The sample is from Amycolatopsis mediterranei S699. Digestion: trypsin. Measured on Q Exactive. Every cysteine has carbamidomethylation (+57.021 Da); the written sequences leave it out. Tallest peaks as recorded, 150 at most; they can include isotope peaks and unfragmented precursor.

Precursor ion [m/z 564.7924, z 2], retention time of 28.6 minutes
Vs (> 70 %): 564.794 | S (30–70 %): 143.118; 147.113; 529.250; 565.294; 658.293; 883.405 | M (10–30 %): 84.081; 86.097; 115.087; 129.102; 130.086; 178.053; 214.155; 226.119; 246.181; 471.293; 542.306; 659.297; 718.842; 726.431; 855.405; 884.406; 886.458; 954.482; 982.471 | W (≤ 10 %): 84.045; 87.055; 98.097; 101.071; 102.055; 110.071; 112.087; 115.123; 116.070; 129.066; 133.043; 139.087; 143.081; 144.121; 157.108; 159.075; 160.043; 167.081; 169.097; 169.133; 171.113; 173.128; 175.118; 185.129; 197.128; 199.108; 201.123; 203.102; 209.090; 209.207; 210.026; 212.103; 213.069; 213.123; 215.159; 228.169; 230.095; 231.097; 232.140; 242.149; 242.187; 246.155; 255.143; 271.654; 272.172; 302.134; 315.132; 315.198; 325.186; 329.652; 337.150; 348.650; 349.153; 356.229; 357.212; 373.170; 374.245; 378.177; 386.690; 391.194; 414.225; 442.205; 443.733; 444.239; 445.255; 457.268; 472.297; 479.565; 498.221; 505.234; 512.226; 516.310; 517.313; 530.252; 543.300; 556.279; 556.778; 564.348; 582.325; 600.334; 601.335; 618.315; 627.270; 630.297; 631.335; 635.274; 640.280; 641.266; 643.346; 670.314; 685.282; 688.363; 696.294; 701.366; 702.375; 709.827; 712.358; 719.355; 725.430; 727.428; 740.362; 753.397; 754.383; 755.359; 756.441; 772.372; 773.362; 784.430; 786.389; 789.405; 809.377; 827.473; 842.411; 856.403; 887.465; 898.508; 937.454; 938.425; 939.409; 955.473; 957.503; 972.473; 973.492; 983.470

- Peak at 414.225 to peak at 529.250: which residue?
  The spacing comes out at 115.025. That corresponds to aspartate (D), residue mass 115.027.

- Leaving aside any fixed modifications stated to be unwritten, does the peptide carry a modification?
  No reportable modification.

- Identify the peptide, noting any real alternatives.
  RWADEPQVK
Conf.: secure

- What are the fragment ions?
  147.113 y1+, 246.181 y2+, 471.293 y4+, 600.334 y5+, 972.473 y8+, 414.225 b3+, 529.250 b4+, 658.293 b5+, 329.652 b5++, 378.177 b6++, 883.405 b7+, 442.205 b7++, 982.471 b8+, 129.102 y1-H2O+, 130.086 y1-NH3+, 228.169 y2-H2O+, 356.229 y3-H2O+, 357.212 y3-NH3+, 582.325 y5-H2O+, 512.226 b4-NH3+, 640.280 b5-H2O+, 641.266 b5-NH3+, 630.297 a5+, 855.405 a7+, 954.482 a8+, 556.279 p-NH3++, 564.794 p++, 325.186 internal PQV, 84.045 Imm-E-H2O, 84.081 Imm-K-NH3, 101.071 Imm-Q, 102.055 Imm-E, 112.087 Imm-R-NH3, 472.297 y4+ isotope, 530.252 b4+ isotope, 556.778 p-NH3++ isotope, 565.294 p++ isotope, 601.335 y5+ isotope, 659.297 b5+ isotope, 856.403 a7+ isotope, 884.406 b7+ isotope, 983.470 b8+ isotope

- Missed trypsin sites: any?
  No cut occurred after R1, so the count is 1.

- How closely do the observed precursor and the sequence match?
  By calculation the m/z is 564.7935, which means an error of -1.9 ppm.

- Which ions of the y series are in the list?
  y1, y2, y4, y5 and y8.

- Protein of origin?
  Aminotransferase (RAM_12395, A0A9R0NUL8), residues 116 to 124.